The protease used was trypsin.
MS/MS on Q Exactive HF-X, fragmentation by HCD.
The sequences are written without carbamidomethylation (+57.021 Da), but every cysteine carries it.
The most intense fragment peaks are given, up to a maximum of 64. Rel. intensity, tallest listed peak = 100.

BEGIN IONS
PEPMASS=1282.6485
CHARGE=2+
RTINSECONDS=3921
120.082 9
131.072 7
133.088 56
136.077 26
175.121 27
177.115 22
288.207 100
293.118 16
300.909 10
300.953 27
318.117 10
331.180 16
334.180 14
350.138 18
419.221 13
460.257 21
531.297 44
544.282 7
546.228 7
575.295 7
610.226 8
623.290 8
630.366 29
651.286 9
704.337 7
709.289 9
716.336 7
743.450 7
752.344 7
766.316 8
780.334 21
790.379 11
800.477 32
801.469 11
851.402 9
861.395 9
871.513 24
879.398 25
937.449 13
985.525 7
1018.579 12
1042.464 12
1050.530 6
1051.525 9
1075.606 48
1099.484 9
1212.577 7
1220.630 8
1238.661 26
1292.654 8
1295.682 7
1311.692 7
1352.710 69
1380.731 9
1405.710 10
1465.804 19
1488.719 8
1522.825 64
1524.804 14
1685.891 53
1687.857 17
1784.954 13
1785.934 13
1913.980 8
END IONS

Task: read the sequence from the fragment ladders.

Precursor (2+) at m/z 1282.6485: neutral mass 2563.282 Da.

y series, C-terminal residue first, counted from water plus a proton (19.018):
y1 175.121: +156.103 = R
y2 288.207: +113.086 = L/I
y4 460.257: +172.050 = tentatively D + G, order unknown
y5 531.297: +71.040 = A
y6 630.366: +99.069 = V
y7 743.450: +113.084 = L/I
y8 800.477: +57.027 = G
y9 871.513: +71.036 = A
y10 1018.579: +147.066 = F
y11 1075.606: +57.027 = G
y12 1238.661: +163.055 = Y
y13 1352.710: +114.049 = N
y14 1465.804: +113.094 = L/I
y15 1522.825: +57.021 = G
y16 1685.891: +163.066 = Y
y17 1784.954: +99.063 = V
y18 1913.980: +129.026 = E
Mass difference, last y ion to MH+: 650.31 = an unread stretch

b series, reading in from the N-terminus, initial value a proton (1.007):
b? 334.180: +333.173 = an unread stretch
b? 651.286: +317.106 = tentatively M + W, order unknown
b? 780.334: +129.048 = E
b? 879.398: +99.064 = V
b? 1042.464: +163.066 = Y
b? 1099.484: +57.020 = G
b? 1212.577: +113.093 = L/I

These singly charged ions give only part of the sequence: {333.173}{317.106}EVYGLNYGFAGLVA{172.050}LR. I and L are not distinguished.

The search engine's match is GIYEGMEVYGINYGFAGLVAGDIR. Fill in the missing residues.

- GIY: calculated 333.169, observed 333.173
- EGM: calculated 317.105, observed 317.106
- GD: calculated 172.048, observed 172.050
Calculated mass 2563.242 Da; observed 2563.282 Da.

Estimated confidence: near certain, 99%
Peak annotations:
m/z 120.082: Imm-F
m/z 136.077: Imm-Y
m/z 175.121: y1
m/z 288.207: y2
m/z 293.118: int. YE
m/z 318.117: int. EGM
m/z 334.180: b3
m/z 350.138: int. YEG
m/z 460.257: y4
m/z 531.297: y5
m/z 623.290: a6
m/z 630.366: y6
m/z 651.286: b6
m/z 743.450: y7
m/z 780.334: b7
m/z 800.477: y8
m/z 851.402: a8
m/z 861.395: b8-H2O
m/z 871.513: y9
m/z 879.398: b8
m/z 1018.579: y10
m/z 1042.464: b9
m/z 1051.525: y20++
m/z 1075.606: y11
m/z 1099.484: b10
m/z 1212.577: b11
m/z 1238.661: y12
m/z 1352.710: y13
m/z 1465.804: y14
m/z 1522.825: y15
m/z 1685.891: y16
m/z 1784.954: y17
m/z 1913.980: y18